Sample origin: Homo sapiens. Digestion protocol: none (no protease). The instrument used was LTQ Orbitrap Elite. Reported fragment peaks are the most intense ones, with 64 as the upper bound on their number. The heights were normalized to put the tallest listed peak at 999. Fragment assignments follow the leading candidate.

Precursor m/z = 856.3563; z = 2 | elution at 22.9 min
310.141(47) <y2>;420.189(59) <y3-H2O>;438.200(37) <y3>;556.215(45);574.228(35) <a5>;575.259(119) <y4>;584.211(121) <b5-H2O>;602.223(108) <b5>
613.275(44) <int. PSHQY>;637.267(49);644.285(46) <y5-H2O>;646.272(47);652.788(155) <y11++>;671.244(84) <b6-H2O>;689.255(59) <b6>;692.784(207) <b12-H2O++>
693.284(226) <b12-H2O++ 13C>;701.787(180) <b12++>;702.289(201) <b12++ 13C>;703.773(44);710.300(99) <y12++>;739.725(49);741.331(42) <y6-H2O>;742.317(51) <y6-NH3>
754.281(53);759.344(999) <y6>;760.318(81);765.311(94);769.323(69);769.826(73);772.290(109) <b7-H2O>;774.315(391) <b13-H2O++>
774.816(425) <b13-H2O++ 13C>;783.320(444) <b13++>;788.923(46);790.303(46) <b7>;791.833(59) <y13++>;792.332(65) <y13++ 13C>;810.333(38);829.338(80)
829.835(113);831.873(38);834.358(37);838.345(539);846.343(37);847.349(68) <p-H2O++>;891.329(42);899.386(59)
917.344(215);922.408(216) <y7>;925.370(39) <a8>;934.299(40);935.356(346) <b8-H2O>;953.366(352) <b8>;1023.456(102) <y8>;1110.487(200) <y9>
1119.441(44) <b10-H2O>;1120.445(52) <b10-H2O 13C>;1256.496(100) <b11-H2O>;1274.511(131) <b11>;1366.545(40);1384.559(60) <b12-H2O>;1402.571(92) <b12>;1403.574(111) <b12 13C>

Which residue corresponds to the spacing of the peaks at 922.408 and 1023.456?
It works out to 101.048, which fits threonine (T) (residue mass 101.048).

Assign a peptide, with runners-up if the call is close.
EYDGHSTYPSHQYQ (prob. 99%)

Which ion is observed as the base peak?
The annotation at m/z 759.344 is y6, which stands for the last 6 residues (PSHQYQ), charge 1+.

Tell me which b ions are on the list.
b5, b6, b7, b8, b11, b12 and b13.

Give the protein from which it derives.
Flavin reductase (NADPH) (BLVRB, P30043), residues 193 to 206.

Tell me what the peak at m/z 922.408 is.
You are looking at y7 at m/z 922.408, which corresponds to the last 7 residues (YPSHQYQ), charge 1+.